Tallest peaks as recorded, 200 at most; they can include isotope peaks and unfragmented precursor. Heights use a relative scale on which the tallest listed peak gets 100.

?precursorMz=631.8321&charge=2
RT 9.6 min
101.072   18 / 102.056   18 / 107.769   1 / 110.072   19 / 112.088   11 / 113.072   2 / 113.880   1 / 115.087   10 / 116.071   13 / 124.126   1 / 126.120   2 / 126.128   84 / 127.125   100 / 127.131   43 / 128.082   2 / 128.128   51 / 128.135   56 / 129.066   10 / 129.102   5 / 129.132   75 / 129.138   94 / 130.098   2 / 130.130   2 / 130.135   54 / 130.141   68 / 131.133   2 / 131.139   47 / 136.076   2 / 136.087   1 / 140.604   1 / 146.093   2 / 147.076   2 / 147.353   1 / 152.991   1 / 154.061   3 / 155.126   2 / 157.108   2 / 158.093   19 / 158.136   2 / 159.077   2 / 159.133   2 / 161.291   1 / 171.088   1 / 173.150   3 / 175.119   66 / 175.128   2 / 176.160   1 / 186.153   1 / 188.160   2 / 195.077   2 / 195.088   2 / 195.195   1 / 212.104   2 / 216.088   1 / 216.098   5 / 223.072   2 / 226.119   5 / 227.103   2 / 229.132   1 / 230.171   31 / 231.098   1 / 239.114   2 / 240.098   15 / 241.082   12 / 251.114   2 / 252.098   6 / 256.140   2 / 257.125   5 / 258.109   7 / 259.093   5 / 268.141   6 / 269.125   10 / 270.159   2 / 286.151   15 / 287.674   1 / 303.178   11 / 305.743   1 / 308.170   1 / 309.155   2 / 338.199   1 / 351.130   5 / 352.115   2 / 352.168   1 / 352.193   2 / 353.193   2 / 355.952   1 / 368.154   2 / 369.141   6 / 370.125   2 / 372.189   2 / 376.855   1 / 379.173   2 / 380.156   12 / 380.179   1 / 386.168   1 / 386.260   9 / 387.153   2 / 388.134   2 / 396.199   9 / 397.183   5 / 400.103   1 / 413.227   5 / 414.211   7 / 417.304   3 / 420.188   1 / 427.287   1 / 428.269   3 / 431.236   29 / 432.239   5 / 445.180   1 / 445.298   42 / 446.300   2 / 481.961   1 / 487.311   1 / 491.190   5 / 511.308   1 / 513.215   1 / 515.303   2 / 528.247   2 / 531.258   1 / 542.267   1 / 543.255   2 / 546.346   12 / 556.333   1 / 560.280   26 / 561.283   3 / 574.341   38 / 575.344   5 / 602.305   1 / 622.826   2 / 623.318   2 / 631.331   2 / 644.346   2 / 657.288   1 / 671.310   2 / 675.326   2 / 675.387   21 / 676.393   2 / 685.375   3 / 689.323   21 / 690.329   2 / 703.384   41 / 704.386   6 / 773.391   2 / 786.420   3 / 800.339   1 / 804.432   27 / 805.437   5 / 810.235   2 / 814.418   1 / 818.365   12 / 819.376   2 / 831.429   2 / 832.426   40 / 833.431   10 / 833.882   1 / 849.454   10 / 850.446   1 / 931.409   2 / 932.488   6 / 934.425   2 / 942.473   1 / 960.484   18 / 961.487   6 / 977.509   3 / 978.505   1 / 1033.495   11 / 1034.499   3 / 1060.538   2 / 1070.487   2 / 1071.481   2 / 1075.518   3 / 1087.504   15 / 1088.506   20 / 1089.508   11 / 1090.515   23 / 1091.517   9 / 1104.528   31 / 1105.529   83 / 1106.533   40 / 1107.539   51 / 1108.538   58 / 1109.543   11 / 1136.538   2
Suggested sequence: SK(+229.16)EEEQQR
Estimated confidence: firm, 99%
Elemental formula: C48[13C]4H88N15[15N]O20
Calculated monoisotopic mass: 1261.6465 Da
Precursor error: +2.5 ppm
Residues the ladder does not order: S1-K2
Annotation: 101.072: imm Q | 102.056: imm E | 112.088: imm R-NH3 | 126.120: tag reporter | 126.128: tag reporter | 127.125: tag reporter | 127.131: tag reporter | 128.128: tag reporter | 128.135: tag reporter | 129.132: tag reporter | 129.138: tag reporter | 130.130: tag reporter | 130.135: tag reporter | 130.141: tag reporter | 131.133: tag reporter | 131.139: tag reporter | 157.108: y1-H2O | 158.093: y1-NH3 | 175.119: y1 | 230.171: intact tag | 286.151: y2-NH3 | 303.178: y2 | 352.193: b4²⁺ | 368.154: internal-EQQ-H2O | 369.141: internal-EEQ-H2O | 370.125: internal-EEE-H2O | 386.168: internal-EQQ | 387.153: internal-EEQ | 388.134: internal-EEE | 413.227: y3-H2O | 414.211: y3-NH3 | 417.304: a2 | 427.287: b2-H2O | 428.269: b2-NH3 | 431.236: y3 | 432.239: y3 isotope | 445.298: b2 | 446.300: b2 isotope | 542.267: y4-H2O | 543.255: y4-NH3 | 546.346: a3 | 556.333: b3-H2O | 560.280: y4 | 561.283: y4 isotope | 574.341: b3 | 575.344: b3 isotope | 622.826: parent-H2O²⁺ | 623.318: parent-NH3²⁺ | 671.310: y5-H2O | 675.387: a4 | 676.393: a4 isotope | 685.375: b4-H2O | 689.323: y5 | 690.329: y5 isotope | 703.384: b4 | 704.386: b4 isotope | 804.432: a5 | 805.437: a5 isotope | 814.418: b5-H2O | 818.365: y6 | 832.426: b5 | 833.431: b5 isotope | 932.488: a6 | 942.473: b6-H2O | 960.484: b6 | 961.487: b6 isotope

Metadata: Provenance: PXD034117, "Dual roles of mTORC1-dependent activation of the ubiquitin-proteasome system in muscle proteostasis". The material is from Mus musculus. The sample: material: skeletal muscle. Enzymatic digestion was performed using trypsin. Instrument of acquisition: Q Exactive HF.